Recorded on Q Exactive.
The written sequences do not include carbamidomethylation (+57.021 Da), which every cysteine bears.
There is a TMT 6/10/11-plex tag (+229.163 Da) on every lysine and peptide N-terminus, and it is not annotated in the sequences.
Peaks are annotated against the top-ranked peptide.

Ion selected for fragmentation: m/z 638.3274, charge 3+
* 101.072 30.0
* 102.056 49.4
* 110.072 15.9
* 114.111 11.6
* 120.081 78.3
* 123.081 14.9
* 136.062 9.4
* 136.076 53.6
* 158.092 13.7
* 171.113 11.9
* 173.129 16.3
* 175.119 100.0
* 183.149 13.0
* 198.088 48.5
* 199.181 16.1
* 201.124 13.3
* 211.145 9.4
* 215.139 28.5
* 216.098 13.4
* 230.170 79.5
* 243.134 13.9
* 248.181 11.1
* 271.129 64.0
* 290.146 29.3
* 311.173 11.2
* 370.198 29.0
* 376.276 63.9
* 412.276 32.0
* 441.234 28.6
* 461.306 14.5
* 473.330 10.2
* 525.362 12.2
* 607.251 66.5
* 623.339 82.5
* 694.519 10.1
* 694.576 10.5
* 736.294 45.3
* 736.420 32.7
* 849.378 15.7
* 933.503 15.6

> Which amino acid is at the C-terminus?
Arginine (R).

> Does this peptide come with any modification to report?
Yes. Modification list: phosphorylation on S1.

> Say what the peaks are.
175.119 is y1; 623.339 is b3; 230.170 is tag ion; 607.251 is y5; 102.056 is imm(E); 736.294 is y6; 736.420 is b4; 412.276 is b2-H3PO4; 101.072 is imm(Q); 290.146 is y2; 849.378 is y7; 933.503 is b6-H2O; 158.092 is y1-NH3; 525.362 is b3-H3PO4

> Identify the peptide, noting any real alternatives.
S[Phospho]ILLQSLIEGMEDR (confident, 99%)

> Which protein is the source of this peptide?
Zinc finger FYVE domain-containing protein 16 (ZFYVE16, Q7Z3T8), residues 441 to 454.

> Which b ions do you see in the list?
b3 and b4.

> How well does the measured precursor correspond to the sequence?
The error is +1.3 ppm relative to the theoretical m/z of 638.3266.